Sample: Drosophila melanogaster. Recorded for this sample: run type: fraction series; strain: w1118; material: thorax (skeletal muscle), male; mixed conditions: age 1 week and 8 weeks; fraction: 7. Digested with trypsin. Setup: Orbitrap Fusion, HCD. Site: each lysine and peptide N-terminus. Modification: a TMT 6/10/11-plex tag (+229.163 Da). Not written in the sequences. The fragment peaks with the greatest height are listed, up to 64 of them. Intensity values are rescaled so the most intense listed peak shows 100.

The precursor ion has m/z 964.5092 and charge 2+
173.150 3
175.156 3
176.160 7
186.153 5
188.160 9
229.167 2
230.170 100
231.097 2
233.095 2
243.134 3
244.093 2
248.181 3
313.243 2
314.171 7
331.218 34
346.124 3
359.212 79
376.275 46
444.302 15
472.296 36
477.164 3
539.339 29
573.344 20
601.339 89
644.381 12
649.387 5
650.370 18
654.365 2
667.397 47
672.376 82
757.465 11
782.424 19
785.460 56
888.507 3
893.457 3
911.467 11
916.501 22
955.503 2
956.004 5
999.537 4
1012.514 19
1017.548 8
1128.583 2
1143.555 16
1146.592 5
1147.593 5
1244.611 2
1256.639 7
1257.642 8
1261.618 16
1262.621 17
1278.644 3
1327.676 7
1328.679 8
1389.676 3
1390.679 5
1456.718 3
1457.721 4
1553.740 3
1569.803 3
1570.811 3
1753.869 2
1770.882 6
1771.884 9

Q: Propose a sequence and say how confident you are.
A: ELEALMTEDQYK
Estimated confidence: near certain, 99%

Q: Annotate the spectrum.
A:
mz,ion
230.17,intact tag
231.10,int TE
233.10,int MT
243.13,int LE
244.09,int DQ
314.17,int LEA
331.22,a1
346.12,int TED
359.21,b1
376.28,y1
444.30,a2
472.30,b2
477.16,int MTED
539.34,y2
573.34,a3
601.34,b3
644.38,a4
649.39,y3-18
650.37,y3-17
654.37,b4-18
667.40,y3
672.38,b4
757.47,a5
782.42,y4
785.46,b5
888.51,a6
893.46,y5-18
911.47,y5
916.50,b6
955.50,p-18^2
999.54,b7-18
1012.51,y6
1017.55,b7
1128.58,b8-18
1143.56,y7
1146.59,b8
1147.59,b8+i
1256.64,y8
1257.64,y8+i
1261.62,b9
1262.62,b9+i
1327.68,y9
1328.68,y9+i
1389.68,b10
1390.68,b10+i
1456.72,y10
1457.72,y10+i
1569.80,y11
1570.81,y11+i

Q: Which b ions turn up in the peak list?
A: b1, b2, b3, b4, b5, b6, b7, b8, b9 and b10.